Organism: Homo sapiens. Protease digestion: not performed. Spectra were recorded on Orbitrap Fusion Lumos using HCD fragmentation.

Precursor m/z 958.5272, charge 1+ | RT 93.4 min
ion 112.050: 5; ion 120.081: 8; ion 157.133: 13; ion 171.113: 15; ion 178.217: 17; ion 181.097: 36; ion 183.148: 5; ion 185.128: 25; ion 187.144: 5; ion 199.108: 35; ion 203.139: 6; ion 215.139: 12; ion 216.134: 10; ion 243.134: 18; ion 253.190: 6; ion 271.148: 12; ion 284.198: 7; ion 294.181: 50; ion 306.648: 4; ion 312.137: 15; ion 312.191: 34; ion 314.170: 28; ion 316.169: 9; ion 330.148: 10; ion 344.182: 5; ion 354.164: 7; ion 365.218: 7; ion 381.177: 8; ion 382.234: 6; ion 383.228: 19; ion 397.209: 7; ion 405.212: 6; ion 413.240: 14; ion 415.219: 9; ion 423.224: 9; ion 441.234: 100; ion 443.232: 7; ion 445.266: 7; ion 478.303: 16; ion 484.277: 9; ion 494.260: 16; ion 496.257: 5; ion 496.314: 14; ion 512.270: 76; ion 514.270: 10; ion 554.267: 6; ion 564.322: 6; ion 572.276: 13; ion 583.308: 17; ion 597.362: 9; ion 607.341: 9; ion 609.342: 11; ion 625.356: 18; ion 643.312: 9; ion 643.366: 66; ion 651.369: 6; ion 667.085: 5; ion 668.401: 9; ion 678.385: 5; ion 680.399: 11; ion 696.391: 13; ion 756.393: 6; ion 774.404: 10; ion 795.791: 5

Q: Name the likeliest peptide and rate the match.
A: ALMPTLEAL
Estimated probability: 99%

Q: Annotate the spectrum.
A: 157.133 is a2; 185.128 is b2; 203.139 is y2; 314.170 is y3-H2O; 316.169 is b3; 445.266 is y4; 496.257 is b5-H2O; 514.270 is b5; 609.342 is b6-H2O; 625.356 is y6-H2O; 643.366 is y6; 756.393 is b7; 774.404 is y7

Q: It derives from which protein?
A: Histone acetyltransferase p300 (EP300, Q09472), residues 1057 to 1065 (other genes whose proteins hold it: 1).

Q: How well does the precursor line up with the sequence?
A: With a calculated m/z of 958.5278, the error comes to -0.6 ppm.

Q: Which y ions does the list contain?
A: y2, y4, y6 and y7.